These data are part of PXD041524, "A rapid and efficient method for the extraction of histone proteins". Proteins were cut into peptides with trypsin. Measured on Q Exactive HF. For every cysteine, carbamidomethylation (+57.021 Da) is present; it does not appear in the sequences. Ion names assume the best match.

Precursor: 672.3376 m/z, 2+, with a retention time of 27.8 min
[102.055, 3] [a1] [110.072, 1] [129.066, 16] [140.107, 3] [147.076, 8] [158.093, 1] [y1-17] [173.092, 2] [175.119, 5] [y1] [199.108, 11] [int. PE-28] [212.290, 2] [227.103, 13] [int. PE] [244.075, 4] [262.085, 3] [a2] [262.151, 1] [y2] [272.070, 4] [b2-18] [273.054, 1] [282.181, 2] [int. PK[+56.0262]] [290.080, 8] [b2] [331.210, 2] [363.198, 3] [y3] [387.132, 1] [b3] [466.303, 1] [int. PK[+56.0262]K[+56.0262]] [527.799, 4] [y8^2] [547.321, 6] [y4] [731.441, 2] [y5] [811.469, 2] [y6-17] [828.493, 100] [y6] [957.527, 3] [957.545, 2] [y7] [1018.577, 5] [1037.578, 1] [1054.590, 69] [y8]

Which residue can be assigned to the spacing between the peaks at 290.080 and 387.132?
The gap amounts to 97.052; the matching residue is proline (P) at residue mass 97.053.

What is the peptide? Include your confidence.
ECPEPK[+56.0262]K[+56.0262]TSR
ID confidence: 90%
Also possible: none

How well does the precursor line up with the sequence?
The computed m/z is 672.3348; the error is therefore +4.1 ppm.

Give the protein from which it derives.
Zinc finger protein GIS2 (GIS2, P53849), residues 79 to 88.

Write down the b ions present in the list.
b2 and b3.